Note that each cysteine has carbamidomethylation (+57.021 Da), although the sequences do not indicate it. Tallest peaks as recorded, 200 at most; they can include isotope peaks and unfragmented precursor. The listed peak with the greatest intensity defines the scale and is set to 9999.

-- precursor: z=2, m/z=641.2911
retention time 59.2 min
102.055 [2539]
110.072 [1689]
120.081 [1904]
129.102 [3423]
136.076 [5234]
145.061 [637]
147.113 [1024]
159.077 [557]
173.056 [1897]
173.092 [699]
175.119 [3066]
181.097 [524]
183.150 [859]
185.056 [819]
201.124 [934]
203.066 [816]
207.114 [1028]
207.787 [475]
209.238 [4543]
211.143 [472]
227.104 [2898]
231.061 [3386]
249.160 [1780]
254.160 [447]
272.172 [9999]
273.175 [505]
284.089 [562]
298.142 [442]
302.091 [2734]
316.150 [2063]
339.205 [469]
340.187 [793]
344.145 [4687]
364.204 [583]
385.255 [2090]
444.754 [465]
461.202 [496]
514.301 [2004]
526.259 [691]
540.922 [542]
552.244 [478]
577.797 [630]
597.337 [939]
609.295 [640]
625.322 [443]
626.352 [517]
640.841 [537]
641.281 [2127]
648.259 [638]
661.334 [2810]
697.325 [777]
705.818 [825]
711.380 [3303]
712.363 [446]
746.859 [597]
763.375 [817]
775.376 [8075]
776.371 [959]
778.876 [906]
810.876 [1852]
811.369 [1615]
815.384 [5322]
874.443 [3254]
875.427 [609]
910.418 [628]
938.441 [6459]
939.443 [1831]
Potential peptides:
1) DDLYNM(ox)ELPR - almost certain
Calculated monoisotopic mass: 1280.5707 Da; Intensity explained: 56%; Backbone bonds with an ion: 8 of 9; Precursor neutral mass: 1280.568 Da; Stretches of unproven order: none
What each peak is: y2 272.172, y6 775.376, y7 938.441, Imm-Y 136.076, b3 344.145, b2 231.061, y6-64 711.380, y7-64 874.443, y1 175.119, y5 661.334, Imm-E 102.055, y3 385.255, a3 316.150, y4 514.301, y7 13C 939.443, y5-64 597.337, internal LP-28 183.150, a2 203.066, internal ELP 340.187, prec-64^2 609.295, y2 13C 273.175, internal LP 211.143, y2-18 254.160

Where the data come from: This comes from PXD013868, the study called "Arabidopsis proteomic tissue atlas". The sample originates from Arabidopsis thaliana. Digestion: trypsin. Fragment spectra were generated by HCD and measured on Q Exactive HF.